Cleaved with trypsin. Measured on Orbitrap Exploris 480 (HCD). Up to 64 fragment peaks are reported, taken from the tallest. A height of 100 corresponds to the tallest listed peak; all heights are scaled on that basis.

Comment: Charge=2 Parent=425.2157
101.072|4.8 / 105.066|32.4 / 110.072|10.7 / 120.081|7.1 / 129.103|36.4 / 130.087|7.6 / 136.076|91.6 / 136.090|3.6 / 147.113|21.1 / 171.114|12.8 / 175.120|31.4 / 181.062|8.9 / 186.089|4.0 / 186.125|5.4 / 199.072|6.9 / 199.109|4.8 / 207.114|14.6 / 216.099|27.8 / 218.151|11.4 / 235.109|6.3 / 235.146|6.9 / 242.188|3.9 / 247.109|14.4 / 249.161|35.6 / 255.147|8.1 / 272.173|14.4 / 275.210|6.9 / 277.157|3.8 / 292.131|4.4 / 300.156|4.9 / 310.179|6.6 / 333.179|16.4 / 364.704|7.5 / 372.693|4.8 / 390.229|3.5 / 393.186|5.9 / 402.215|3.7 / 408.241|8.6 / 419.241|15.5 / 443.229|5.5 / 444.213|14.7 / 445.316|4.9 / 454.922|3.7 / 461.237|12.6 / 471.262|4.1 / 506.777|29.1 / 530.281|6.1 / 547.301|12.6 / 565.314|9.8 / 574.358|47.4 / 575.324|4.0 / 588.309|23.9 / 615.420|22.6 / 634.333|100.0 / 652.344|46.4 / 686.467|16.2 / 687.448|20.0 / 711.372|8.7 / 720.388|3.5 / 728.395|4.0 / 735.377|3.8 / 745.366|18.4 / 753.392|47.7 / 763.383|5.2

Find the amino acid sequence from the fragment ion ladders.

Precursor m/z 425.2157, charge 2+, neutral mass 848.417 Da.

y-ion ladder, read starting at the C-terminus, from H2O plus a proton (19.018):
y1 175.120: +156.102 = R
y2 272.173: +97.053 = P
y3 419.241: +147.068 = F
y4 547.301: +128.060 = Q
y5 634.333: +87.032 = S
Whole peptide (MH+) minus the last y ion: 215.09 = a gap consistent with N + T, or Q + S

Sequence with mass gaps: [215.09]SQFPR.

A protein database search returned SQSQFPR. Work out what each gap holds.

- SQ: calculated 215.091, observed 215.09
The peptide's calculated mass is 848.414 Da.

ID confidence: high, 99%
Annotated peaks: 175.120 y1, 272.173 y2, 419.241 y3, 547.301 y4, 634.333 y5, 216.099 b2, 255.147 y2-NH3, 402.215 y3-NH3, 745.366 y6-NH3, 372.693 y6-H2O 2+, 199.072 b2-NH3, 101.072 imm. Q, 120.081 imm. F
Likely also present: YAGLIGKK [z=2] - 147.113 y1, 235.109 b2, 275.210 y2, 292.131 b3, 445.316 y4, 575.324 b6, 615.420 y6